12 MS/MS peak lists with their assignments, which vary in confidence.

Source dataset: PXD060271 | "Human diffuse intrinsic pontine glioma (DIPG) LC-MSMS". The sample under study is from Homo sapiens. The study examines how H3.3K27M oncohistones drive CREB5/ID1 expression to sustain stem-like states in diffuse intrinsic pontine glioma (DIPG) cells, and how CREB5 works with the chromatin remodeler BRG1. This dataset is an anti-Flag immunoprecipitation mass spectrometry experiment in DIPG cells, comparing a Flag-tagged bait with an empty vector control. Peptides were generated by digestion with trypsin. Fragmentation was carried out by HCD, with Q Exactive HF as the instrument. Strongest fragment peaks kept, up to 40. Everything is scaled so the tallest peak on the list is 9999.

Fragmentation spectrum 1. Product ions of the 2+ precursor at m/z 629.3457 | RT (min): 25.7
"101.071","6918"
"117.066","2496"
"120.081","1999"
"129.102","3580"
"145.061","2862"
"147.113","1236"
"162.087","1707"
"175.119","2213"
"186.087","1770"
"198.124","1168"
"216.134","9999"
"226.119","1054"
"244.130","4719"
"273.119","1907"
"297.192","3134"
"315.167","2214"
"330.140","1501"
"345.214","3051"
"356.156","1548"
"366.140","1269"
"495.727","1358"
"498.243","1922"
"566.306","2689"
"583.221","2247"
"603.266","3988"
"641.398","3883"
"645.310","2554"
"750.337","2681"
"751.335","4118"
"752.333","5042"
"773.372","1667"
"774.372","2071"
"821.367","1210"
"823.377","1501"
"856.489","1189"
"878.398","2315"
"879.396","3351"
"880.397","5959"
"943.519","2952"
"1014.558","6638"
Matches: {"[+57.0215]-SVASSQPAKPTK": "75%"}
Identified fragments: y1 at 147.113; y3 at 345.214; y6 at 641.398; y8 at 856.489; y9 at 943.519; y10 at 1014.558; b1 at 145.061; b2 at 244.130; b3 at 315.167; y1-H2O at 129.102; b2-H2O at 226.119; a1 at 117.066; a2 at 216.134; internal-PAK at 297.192; Q immonium at 101.071

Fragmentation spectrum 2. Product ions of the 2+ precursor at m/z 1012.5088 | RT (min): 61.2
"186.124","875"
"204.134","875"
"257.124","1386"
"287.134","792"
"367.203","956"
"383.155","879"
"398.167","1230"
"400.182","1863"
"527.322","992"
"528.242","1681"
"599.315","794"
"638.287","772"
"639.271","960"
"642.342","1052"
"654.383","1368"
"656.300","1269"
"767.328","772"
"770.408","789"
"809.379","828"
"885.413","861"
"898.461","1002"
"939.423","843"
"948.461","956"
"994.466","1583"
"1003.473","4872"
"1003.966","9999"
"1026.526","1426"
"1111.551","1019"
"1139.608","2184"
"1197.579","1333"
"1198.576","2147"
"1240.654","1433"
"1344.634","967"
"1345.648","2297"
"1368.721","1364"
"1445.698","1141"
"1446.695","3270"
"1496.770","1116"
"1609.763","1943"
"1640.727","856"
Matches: {"GKVEIDQQQLTQQQLN[-17.0265]GN": "35%", "GKVEIDQQQLTQQQLNGN[-17.0265]": "35%"}
Identified fragments, taking the likeliest candidate: y4 at 400.182; y5 at 528.242; y6 at 656.300; y8 at 885.413; b2 at 186.124; b5 at 527.322; b6 at 642.342; b7 at 770.408; b8 at 898.461; b9 at 1026.526; b10 at 1139.608; b11 at 1240.654; b12 at 1368.721; b13 at 1496.770; y4-NH3 at 383.155; y6-NH3 at 639.271; y7-NH3 at 767.328

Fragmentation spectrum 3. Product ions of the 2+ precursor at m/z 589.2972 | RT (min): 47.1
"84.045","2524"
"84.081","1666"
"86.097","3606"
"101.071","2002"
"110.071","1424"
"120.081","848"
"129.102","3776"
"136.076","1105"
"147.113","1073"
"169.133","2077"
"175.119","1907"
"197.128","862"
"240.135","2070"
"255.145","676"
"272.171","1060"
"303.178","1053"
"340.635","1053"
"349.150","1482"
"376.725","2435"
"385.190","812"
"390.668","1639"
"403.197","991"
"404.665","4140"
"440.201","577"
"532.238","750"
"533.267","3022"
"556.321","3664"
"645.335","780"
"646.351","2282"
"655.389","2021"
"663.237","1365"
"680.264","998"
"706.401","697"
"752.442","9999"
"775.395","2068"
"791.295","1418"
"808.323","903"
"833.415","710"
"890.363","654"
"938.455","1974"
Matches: {"[-18.0106]-EKYEITEQR": "65%"}
Identified fragments: y1 at 175.119; y2 at 303.178; y4 at 533.267; y5 at 646.351; y6 at 775.395; y7 at 938.455; b2 at 240.135; b3 at 403.197; b4 at 532.238; b3-H2O at 385.190; a1 at 84.045; K-NH3 immonium at 84.081; L/I immonium at 86.097; Q immonium at 101.071; Y immonium at 136.076

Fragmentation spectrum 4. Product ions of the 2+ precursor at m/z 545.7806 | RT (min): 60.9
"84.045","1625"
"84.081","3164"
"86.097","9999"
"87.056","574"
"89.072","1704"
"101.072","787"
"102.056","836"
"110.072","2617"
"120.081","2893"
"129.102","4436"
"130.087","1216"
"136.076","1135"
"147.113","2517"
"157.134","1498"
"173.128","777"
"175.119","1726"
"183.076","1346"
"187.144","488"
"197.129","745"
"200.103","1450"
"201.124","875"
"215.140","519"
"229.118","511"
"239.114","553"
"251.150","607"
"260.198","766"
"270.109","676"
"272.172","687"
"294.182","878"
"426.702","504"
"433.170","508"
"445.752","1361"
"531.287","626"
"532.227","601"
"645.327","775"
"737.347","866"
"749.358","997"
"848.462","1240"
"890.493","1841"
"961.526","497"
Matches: {"IDIGAYGEPR": "65%"}
Identified fragments: y1 at 175.119; y2 at 272.172; y7 at 749.358; b2 at 229.118; a2 at 201.124; E-H2O immonium at 84.045; L/I immonium at 86.097; E immonium at 102.056; Y immonium at 136.076

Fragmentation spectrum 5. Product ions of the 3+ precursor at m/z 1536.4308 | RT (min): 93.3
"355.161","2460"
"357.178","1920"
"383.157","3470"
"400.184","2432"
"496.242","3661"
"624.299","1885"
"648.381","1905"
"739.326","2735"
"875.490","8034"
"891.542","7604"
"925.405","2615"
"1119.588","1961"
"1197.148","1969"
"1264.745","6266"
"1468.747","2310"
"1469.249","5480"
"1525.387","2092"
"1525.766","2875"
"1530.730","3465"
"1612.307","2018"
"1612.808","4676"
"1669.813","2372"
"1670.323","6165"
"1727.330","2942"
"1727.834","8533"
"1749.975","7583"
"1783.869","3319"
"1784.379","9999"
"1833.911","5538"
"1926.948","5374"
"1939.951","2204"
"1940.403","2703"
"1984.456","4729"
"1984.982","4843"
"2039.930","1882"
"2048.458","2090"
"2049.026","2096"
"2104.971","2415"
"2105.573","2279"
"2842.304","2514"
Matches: {"QDGVLQDWVIDDC[+71.0371]IGNWWRPNFEPPQYPYIPAHITKPK": "40%"}
Identified fragments: y8 at 891.542; y11 at 1264.745; y15 at 1749.975; y15++ at 875.490; y20++ at 1197.148; y24++ at 1468.747; y26++ at 1612.307; y27++ at 1669.813; y28++ at 1727.330; y29++ at 1783.869; b4 at 400.184; b4-NH3 at 383.157; b5-NH3 at 496.242; b6-NH3 at 624.299; b7-NH3 at 739.326; b8-NH3 at 925.405; precursor-NH3+++ at 1530.730; internal-LQD at 357.178; internal-PAHITK at 648.381; y24++ iso1 at 1469.249; y26++ iso1 at 1612.808; y27++ iso1 at 1670.323; y28++ iso1 at 1727.834; y29++ iso1 at 1784.379

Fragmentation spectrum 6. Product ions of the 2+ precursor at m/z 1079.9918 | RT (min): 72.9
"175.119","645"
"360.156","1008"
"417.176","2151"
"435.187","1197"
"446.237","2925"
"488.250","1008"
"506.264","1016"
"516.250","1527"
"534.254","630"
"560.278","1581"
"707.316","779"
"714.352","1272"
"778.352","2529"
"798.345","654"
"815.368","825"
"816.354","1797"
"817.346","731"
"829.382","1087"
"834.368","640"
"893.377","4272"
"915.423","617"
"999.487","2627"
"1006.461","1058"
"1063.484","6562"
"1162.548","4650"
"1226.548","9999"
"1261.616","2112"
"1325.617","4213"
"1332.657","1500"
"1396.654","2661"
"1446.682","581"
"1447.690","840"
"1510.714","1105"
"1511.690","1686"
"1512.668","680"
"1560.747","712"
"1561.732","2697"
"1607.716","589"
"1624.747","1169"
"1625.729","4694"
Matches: {"ETFGVNN[+0.9840]AVYGIDAM[+15.9949]NPSSR": "55%", "ETFGVN[+0.9840]NAVYGIDAM[+15.9949]NPSSR": "45%"}
Protein match: Eukaryotic translation initiation factor 3 subunit J (EIF3J, O75822)
Identified fragments, taking the likeliest candidate: y1 at 175.119; y4 at 446.237; y5 at 560.278; y6 at 707.316; y7 at 778.352; y8 at 893.377; y9 at 1006.461; y10 at 1063.484; y11 at 1226.548; y12 at 1325.617; y13 at 1396.654; y14 at 1511.690; y15 at 1625.729; b4 at 435.187; b5 at 534.254; b8 at 834.368; y7-CH4SO at 714.352; y8-CH4SO at 829.382; y10-CH4SO at 999.487; y11-CH4SO at 1162.548; y12-CH4SO at 1261.616; y13-CH4SO at 1332.657; y14-CH4SO at 1447.690; y15-CH4SO at 1561.732; y15-H2O at 1607.716; b3-H2O at 360.156; b4-H2O at 417.176; b5-H2O at 516.250; b8-H2O at 816.354; b8-NH3 at 817.346; b9-H2O at 915.423; a5 at 506.264

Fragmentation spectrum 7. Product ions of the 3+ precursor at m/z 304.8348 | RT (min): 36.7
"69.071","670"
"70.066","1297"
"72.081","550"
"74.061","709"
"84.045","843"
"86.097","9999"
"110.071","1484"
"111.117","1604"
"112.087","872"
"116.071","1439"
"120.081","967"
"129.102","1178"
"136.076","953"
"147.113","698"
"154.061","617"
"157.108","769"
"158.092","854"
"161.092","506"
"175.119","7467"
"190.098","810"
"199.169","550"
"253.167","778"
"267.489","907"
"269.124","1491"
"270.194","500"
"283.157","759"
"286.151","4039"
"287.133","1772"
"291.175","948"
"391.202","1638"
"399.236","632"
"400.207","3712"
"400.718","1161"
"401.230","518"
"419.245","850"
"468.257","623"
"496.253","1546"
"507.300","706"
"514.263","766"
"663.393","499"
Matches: {"LRED[-18.0106]LER": "65%", "LREDLE[-18.0106]R": "25%"}
Identified fragments, taking the likeliest candidate: y1 at 175.119; y4 at 514.263; y6++ at 400.207; b2 at 270.194; b3 at 399.236; b4 at 496.253; y1-H2O at 157.108; y1-NH3 at 158.092; y2-H2O at 286.151; y2-NH3 at 287.133; y6-H2O++ at 391.202; b2-NH3 at 253.167; a4 at 468.257; E-H2O immonium at 84.045; L/I immonium at 86.097; R-NH3 immonium at 112.087

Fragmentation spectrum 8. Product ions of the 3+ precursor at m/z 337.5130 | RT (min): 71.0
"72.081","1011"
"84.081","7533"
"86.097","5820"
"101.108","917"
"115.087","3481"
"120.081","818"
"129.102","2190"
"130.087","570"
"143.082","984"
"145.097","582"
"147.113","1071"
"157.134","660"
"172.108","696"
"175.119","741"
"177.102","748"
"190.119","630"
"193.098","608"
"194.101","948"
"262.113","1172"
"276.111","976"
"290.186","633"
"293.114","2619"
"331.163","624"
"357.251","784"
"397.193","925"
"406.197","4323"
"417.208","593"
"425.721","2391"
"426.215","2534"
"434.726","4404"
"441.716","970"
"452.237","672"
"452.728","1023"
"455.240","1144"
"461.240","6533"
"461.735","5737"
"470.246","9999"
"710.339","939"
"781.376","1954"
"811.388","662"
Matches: no reliable match

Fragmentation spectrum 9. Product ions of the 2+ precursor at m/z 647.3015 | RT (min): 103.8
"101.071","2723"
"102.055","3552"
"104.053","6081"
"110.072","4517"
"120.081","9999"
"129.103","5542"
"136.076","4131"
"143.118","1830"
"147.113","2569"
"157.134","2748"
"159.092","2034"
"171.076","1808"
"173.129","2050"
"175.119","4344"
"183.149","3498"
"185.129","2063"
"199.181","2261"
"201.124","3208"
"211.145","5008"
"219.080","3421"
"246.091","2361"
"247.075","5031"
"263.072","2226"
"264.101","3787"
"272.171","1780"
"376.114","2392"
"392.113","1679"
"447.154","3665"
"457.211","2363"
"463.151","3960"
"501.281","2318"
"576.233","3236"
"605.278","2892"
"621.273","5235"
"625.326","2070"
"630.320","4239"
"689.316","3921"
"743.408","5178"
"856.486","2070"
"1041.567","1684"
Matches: {"DM[+15.9949]EALLPLMNM": "99%"}
Calculated mass: 1292.5815 Da; Matched intensity: 29%; Protein match: PAT complex subunit CCDC47 (CCDC47, Q96A33); Termini: one end was not made by the enzyme
Identified fragments: y2 at 264.101; y5 at 605.278; b2 at 263.072; b3 at 392.113; b4 at 463.151; b5 at 576.233; b6 at 689.316; y2-H2O at 246.091; y2-NH3 at 247.075; E immonium at 102.055; M immonium at 104.053

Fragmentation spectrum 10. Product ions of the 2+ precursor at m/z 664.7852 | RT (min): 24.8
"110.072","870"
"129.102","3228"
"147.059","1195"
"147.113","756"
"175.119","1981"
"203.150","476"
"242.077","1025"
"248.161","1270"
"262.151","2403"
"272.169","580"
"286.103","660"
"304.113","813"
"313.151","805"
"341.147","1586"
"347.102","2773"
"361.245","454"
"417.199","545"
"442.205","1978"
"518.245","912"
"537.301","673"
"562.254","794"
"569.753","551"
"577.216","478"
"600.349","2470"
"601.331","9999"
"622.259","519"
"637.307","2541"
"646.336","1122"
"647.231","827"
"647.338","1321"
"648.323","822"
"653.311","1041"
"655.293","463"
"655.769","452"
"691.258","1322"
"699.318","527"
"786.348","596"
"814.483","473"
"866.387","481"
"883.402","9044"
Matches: unassigned

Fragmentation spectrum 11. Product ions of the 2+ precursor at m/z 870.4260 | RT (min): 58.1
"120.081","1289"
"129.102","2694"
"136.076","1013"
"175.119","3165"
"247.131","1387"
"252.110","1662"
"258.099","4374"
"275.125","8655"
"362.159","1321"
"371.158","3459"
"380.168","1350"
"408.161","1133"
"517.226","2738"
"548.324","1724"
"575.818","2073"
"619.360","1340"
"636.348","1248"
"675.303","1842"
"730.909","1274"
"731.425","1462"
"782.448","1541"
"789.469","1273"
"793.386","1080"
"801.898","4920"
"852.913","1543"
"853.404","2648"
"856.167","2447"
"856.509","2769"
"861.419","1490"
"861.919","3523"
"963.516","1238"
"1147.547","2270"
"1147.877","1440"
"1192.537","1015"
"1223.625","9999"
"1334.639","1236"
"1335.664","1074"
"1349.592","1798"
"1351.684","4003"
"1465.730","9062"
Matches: {"HHNQPYC[+71.0371]GIAPYIR": "90%"}
Calculated mass: 1738.8362 Da; Matched intensity: 63%; Protein match: U1 small nuclear ribonucleoprotein 70 kDa (SNRNP70, P08621)
Identified fragments: y1 at 175.119; y4 at 548.324; y5 at 619.360; y7 at 789.469; y8 at 963.516; y10 at 1223.625; y11 at 1351.684; y12 at 1465.730; y13++ at 801.898; b2 at 275.125; b4 at 517.226; b10 at 1192.537; y13-NH3++ at 793.386; b3-H2O at 371.158; a2 at 247.131; precursor-H2O++ at 861.419; precursor-NH3++ at 861.919; internal-HN at 252.110; internal-HNQ at 380.168; Y immonium at 136.076

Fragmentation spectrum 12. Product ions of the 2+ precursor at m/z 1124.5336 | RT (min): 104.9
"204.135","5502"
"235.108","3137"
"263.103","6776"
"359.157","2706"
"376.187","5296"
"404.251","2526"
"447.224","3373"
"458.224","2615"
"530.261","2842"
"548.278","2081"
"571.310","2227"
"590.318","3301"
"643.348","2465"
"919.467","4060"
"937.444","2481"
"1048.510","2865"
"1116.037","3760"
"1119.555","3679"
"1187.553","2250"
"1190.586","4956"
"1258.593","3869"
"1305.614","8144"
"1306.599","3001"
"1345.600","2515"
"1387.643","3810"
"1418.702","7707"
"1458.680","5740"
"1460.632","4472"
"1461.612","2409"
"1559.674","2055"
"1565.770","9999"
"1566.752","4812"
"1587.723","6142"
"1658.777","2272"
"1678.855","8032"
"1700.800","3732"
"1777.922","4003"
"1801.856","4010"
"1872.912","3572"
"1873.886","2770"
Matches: {"DFIATLEAEAFDDVVGETVGK + a sodium ion in place of a proton (+21.982 Da) (site open)": "90%"}
Protein match: Microtubule-associated protein 4 (MAP4, P27816)
Identified fragments: y2 at 204.135; y4 at 404.251; y6 at 590.318; y11 at 1187.553; y12 at 1258.593; y13 at 1387.643; y14 at 1458.680; y15 at 1587.723; y16 at 1700.800; y17 at 1801.856; y18 at 1872.912; b2 at 263.103; b3 at 376.187; b4 at 447.224; b5 at 548.278; b12 at 1345.600; b13 at 1460.632; b14 at 1559.674; b15 at 1658.777; b5-H2O at 530.261; b6-H2O at 643.348; b11-H2O at 1190.586; a2 at 235.108; precursor-NH3++ at 1116.037